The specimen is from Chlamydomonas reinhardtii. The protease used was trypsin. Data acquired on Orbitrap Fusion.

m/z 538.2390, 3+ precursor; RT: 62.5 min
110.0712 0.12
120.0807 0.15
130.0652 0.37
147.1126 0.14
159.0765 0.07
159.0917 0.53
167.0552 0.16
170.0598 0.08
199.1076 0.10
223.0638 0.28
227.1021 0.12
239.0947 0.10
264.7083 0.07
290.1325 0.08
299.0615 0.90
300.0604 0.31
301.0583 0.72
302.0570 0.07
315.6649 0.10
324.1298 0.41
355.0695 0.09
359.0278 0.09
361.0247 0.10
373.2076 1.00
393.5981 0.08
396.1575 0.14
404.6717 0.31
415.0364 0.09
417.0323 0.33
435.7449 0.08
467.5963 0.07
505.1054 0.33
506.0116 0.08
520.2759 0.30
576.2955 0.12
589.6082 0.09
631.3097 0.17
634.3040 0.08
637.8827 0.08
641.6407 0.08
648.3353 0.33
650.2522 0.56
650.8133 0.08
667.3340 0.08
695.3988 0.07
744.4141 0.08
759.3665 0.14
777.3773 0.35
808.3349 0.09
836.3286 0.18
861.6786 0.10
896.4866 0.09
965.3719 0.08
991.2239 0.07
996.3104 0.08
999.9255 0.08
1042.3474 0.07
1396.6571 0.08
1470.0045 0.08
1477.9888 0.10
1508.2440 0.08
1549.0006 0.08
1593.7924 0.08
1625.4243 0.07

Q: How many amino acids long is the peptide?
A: 13 residues in total.

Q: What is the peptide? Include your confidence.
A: DAHPNDWEQFPEK
Assignment confidence: 99%

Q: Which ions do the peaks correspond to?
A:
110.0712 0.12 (immonium H)
120.0807 0.15 (immonium F)
130.0652 0.37 (n/a)
147.1126 0.14 (y(1))
159.0765 0.07 (a(2))
159.0917 0.53 (immonium W)
167.0552 0.16 (n/a)
170.0598 0.08 (n/a)
199.1076 0.10 (n/a)
223.0638 0.28 (n/a)
227.1021 0.12 (n/a)
239.0947 0.10 (n/a)
264.7083 0.07 (n/a)
290.1325 0.08 (n/a)
299.0615 0.90 (n/a)
300.0604 0.31 (n/a)
301.0583 0.72 (n/a)
302.0570 0.07 (n/a)
315.6649 0.10 (y(5)-H2O^2)
324.1298 0.41 (b(3))
355.0695 0.09 (n/a)
359.0278 0.09 (n/a)
361.0247 0.10 (n/a)
373.2076 1.00 (y(3))
393.5981 0.08 (n/a)
396.1575 0.14 (n/a)
404.6717 0.31 (n/a)
415.0364 0.09 (n/a)
417.0323 0.33 (n/a)
435.7449 0.08 (n/a)
467.5963 0.07 (n/a)
505.1054 0.33 (n/a)
506.0116 0.08 (n/a)
520.2759 0.30 (y(4))
576.2955 0.12 (n/a)
589.6082 0.09 (n/a)
631.3097 0.17 (y(5)-NH3)
634.3040 0.08 (n/a)
637.8827 0.08 (n/a)
641.6407 0.08 (n/a)
648.3353 0.33 (y(5))
650.2522 0.56 (b(6))
650.8133 0.08 (n/a)
667.3340 0.08 (n/a)
695.3988 0.07 (n/a)
744.4141 0.08 (n/a)
759.3665 0.14 (y(6)-H2O)
777.3773 0.35 (y(6))
808.3349 0.09 (a(7))
836.3286 0.18 (b(7))
861.6786 0.10 (n/a)
896.4866 0.09 (n/a)
965.3719 0.08 (b(8))
991.2239 0.07 (n/a)
996.3104 0.08 (n/a)
999.9255 0.08 (n/a)
1042.3474 0.07 (n/a)
1396.6571 0.08 (n/a)
1470.0045 0.08 (n/a)
1477.9888 0.10 (n/a)
1508.2440 0.08 (n/a)
1549.0006 0.08 (n/a)
1593.7924 0.08 (n/a)
1625.4243 0.07 (n/a)

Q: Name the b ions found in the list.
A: b3, b6, b7 and b8.